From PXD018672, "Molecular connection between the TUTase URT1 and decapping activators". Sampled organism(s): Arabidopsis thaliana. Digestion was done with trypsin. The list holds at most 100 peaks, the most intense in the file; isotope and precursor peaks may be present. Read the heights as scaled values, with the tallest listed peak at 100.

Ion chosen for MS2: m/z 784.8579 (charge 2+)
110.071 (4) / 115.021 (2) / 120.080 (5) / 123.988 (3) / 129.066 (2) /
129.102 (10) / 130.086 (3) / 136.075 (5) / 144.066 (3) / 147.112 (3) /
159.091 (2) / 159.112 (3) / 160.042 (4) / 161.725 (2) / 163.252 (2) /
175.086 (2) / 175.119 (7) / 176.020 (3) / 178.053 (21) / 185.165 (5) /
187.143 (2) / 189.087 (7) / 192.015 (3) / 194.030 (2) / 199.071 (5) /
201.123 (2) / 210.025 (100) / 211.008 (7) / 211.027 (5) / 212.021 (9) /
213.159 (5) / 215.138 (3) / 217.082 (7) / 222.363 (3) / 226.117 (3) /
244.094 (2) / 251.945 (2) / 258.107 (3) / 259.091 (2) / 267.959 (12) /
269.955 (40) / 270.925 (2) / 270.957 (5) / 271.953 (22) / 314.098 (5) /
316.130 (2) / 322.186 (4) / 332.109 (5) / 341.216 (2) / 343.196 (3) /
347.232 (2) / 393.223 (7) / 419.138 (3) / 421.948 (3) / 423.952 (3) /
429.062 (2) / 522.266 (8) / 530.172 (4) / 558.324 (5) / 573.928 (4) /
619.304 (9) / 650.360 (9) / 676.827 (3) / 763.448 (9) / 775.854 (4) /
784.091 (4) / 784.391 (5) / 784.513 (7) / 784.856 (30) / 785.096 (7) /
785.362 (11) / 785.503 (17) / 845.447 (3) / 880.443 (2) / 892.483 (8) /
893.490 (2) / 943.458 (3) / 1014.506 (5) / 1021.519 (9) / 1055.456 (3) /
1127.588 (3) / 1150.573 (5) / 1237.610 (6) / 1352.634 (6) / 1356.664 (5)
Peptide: DTDSEEELKEAFR - 99%
PTMs: none
Molecular formula: C65H101N17O28
Monoisotopic mass: 1567.7002 Da
Matched intensity: 31%
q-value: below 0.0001
Precursor neutral mass: 1567.701 Da
Order not shown by the fragments: D1-T2
Identified fragments: y1 = 175.12 | y2 = 322.19 | y3 = 393.22 | y4 = 522.27 | y5 = 650.36 | y6 = 763.45 | y7 = 892.48 | y8 = 1021.52 | y9 = 1150.57 | y10 = 1237.61 | y10 2+ = 619.30 | y11 = 1352.63 | y11 2+ = 676.83 | b2 = 217.08 | b3 = 332.11 | b4 = 419.14 | b2-H2O = 199.07 | b3-H2O = 314.10 | b5-H2O = 530.17 | a2 = 189.09 | precursor-H2O 2+ = 775.85 | precursor 2+ = 784.86 | imm F = 120.08 | precursor 2+ isotope = 785.36 | y7 isotope = 893.49